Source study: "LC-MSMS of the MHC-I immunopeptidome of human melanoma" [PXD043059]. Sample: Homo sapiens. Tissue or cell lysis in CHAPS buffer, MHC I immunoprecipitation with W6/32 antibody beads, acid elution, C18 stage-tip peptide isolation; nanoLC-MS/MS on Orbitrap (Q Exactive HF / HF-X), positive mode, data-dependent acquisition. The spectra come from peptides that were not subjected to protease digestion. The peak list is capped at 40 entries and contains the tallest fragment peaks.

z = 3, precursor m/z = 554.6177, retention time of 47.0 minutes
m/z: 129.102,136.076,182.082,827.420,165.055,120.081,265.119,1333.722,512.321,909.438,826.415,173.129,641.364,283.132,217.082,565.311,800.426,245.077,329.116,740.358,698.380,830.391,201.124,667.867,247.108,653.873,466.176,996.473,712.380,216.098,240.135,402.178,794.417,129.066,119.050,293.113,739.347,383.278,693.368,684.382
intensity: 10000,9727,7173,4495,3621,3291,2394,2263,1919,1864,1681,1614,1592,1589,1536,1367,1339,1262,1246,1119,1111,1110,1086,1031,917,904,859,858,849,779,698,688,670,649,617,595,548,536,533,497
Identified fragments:
  136.08 imm(Y)
  182.08 y1
  265.12 y2-CH4SO
  329.12 y2
  383.28 b3
  402.18 y3-CH4SO
  466.18 y3
  512.32 b4
  641.36 b5
  698.38 b6
  827.42 b7
  1333.72 b11
Suggested sequence: RLLEEGEKIQHM[+15.9949]Y (99%)
PTMs: oxidation on M12; Precursor error: +4.2 ppm; Matched intensity: 44%; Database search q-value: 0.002; Source protein: WD repeat and FYVE domain-containing protein 3 (WDFY3, Q8IZQ1); Protein positions: 2528-2540; Species: Homo sapiens; Residues the ladder does not order: R1-L3, K8-Q10